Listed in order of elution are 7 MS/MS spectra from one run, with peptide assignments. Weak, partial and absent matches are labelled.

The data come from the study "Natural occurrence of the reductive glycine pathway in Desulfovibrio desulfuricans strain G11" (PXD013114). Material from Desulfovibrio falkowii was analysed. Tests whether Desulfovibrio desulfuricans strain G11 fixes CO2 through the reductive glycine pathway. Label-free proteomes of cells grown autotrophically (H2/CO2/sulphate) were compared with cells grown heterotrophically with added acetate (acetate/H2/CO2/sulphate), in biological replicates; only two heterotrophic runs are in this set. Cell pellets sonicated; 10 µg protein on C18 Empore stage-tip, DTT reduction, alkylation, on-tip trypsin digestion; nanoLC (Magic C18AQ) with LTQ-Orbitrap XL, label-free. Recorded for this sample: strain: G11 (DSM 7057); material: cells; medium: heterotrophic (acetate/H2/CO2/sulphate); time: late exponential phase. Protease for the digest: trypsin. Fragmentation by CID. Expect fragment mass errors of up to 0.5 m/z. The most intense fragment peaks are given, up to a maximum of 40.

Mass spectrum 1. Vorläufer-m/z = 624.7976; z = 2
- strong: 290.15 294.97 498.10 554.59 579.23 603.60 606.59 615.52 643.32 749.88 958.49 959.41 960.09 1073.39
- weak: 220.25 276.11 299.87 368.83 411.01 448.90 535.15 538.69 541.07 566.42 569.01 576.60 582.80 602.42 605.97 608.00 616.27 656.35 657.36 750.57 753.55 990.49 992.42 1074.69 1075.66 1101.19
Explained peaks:
290.15: y2 +DR
579.23: y4 +C[Propionamide]D
992.42: y8
498.10: b4
958.49: b8
1073.39: b9 +D
615.52: p-H2O++
959.41: b8 iso1
Proposed peptides:
1. VRIEGNC[Propionamide]DDR via the M+1 peak (confidence 0.99)
Measured neutral mass: 1247.581 Da (M+1 peak)
Stretches of unproven order: V1-R2, I3-E4, G5-N6, C7-D8

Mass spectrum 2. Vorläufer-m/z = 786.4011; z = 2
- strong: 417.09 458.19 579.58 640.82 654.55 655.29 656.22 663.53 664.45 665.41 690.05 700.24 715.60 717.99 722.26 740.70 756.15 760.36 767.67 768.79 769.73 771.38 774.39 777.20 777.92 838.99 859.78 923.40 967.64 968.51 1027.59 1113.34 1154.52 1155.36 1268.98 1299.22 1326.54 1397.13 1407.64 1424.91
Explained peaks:
417.09: y4
700.24: y13++
458.19: b4
654.55: b6 +PV
1154.52: b11
663.53: b13++ +NG
1424.91: b14 +V
1407.64: b14-NH3
777.20: p-H2O++
1155.36: b11 iso1
Proposed peptides:
1. ATREPVANEADNGVK via the M+1 peak (confidence 0.99)
Measured neutral mass: 1570.788 Da (M+1 peak)
Stretches of unproven order: A1-T2, R3-E4, P5-V6, A7-D11, N12-G13

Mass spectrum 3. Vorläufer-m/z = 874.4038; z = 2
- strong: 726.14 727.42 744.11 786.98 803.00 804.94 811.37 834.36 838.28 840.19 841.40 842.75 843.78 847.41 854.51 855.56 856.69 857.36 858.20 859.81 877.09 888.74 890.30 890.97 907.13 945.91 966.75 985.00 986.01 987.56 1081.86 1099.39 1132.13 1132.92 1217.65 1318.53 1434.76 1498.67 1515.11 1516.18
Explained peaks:
890.30: y8
1318.53: y12
803.00: y15++ +NGD
838.28: y16++ +A
744.11: b8
857.36: b9 +I
1099.39: b11 +QN
726.14: b8-H2O
1498.67: b15-NH3
Proposed peptides:
1. AANGDSVEIQNTDAEGR via the M+1 peak (confidence 0.98)
Measured neutral mass: 1746.793 Da (M+1 peak)
Stretches of unproven order: N3-D5, S6-E8, Q10-N11, T12-R17

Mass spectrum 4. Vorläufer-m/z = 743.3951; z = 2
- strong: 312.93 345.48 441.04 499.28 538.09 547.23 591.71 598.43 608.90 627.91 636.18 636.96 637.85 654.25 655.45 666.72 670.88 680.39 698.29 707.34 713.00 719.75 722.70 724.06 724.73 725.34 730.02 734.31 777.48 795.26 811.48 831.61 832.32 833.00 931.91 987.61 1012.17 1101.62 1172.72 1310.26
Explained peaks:
345.48: y3 +AVR
831.61: y8
987.61: y10 +GV
1101.62: y12 +GG
1172.72: y13 +A
654.25: b8
734.31: p-H2O++
Proposed peptides:
1. VNVAGGGVTGQAEAVR via the M+1 peak (confidence 0.95)
Measured neutral mass: 1484.776 Da (M+1 peak)
Stretches of unproven order: V1-V3, G7-V8, T9-E13, A14-R16

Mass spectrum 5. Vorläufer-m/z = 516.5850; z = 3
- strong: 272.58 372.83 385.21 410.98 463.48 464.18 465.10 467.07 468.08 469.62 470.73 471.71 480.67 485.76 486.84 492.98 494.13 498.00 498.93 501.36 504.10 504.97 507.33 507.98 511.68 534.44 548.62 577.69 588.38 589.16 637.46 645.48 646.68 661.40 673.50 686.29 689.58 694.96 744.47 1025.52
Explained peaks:
744.47: y6
372.83: y6++
645.48: y11++
694.96: y12++ +V
504.10: b5
Proposed peptides:
1. ASVDMNGKPFNPNR via the M+1 peak (confidence 0.30)
2. ASVDMN[Deamidated]GKPFNPNR (confidence 0.25)
Measured neutral mass: 1546.733 Da (M+1 peak)

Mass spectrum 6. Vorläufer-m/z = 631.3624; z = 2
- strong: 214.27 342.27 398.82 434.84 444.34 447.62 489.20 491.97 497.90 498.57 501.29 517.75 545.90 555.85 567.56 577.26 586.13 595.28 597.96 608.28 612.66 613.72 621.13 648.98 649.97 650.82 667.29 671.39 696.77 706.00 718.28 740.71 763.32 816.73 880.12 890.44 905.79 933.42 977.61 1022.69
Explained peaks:
444.34: y4
763.32: y7 +GYV
933.42: y9 +AV
718.28: b7
Proposed peptides:
1. DVLAVGYVPLSK via the M+1 peak (confidence 0.60)
Measured neutral mass: 1260.710 Da (M+1 peak)

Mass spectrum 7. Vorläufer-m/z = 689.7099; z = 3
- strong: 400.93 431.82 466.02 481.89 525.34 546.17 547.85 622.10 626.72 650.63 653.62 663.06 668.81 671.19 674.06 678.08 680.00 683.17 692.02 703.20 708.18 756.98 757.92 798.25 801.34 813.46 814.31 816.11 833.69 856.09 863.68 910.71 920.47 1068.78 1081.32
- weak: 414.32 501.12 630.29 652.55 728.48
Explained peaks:
671.19: y6
650.63: y12++
756.98: y14++ +GR
813.46: y15++ +I
920.47: y17++ +NV
863.68: b8
481.89: b9++ +V
525.34: a5
728.48: y7 or y13++
683.17: p-H2O+++
Proposed peptides:
1. ILNVIGRPVDEMGPINAEK via the M+2 peak (confidence 0.80)
2. ILN[Deamidated]VIGRPVDEMGPINAEK via the M+1 peak (confidence 0.05)
Measured neutral mass: 2066.108 Da (M+2 peak)